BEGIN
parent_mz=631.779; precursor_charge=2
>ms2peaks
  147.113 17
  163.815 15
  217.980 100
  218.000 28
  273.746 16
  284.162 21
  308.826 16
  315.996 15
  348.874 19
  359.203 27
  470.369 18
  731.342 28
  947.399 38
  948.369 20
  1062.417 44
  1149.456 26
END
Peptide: LSDSENEEPSR [99%]
Molecular formula: C49H79N15O24 | Theoretical neutral mass: 1261.5422 Da | Explained intensity: 37% | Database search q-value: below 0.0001 | Source protein: E3 ubiquitin-protein ligase RNF169 (RNF169, Q8NCN4) | Residues: 246-256 | Precursor neutral mass: 1261.543 Da
Fragment assignments: y3 359.203, y6 731.342, y8 947.399, y9 1062.417, y10 1149.456

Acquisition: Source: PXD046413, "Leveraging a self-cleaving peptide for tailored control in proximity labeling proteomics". Sample origin: Homo sapiens. Recorded for this sample: material: cells; extract: streptavidin pull-down of biotinylated proteins. Digestion was done with trypsin. MS/MS acquired on Q Exactive HF. Fragments with a clear isotope pattern were recalculated as singly charged ions.